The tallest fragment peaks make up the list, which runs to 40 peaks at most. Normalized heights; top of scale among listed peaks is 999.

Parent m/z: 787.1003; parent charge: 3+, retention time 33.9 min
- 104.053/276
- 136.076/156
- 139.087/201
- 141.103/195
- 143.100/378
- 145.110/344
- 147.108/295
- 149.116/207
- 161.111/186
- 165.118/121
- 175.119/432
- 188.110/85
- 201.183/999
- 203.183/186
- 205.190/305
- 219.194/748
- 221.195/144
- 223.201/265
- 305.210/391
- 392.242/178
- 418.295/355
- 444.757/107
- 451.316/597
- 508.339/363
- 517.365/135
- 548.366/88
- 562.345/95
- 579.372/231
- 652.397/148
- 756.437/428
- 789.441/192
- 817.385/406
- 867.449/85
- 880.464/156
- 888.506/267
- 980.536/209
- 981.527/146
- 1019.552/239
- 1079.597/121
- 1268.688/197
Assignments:
451.316  y1 +K(+304.21)
508.339  y2 +G
579.372  y3 +A
880.464  y6 +DAD
392.242  b1 +(+304.21)-S
789.441  b5
888.506  b6 +V
1019.552  b7 +M
562.345  y3-NH3
104.053  M immonium
305.210  intact tag
Best match: (+304.21)-SPQTAVMLFTVDADAGK(+304.21) (confident, 99%)
Formula: C90[13C]14H171N25[15N]2O32S; Intensity explained: 28%; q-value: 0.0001; From protein: Alanine--tRNA ligase (AARS, A0A3Q1FTP4); Residues: 882-898; Neutral mass: 2358.279 Da

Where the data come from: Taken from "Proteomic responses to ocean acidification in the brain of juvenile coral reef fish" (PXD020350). The sample material stems from Acanthochromis polyacanthus. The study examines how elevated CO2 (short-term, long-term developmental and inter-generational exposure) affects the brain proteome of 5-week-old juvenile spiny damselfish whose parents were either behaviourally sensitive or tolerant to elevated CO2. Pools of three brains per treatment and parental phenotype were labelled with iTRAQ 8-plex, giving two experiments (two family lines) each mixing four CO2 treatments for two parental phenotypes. Protease: trypsin. Instrument | Q Exactive HF.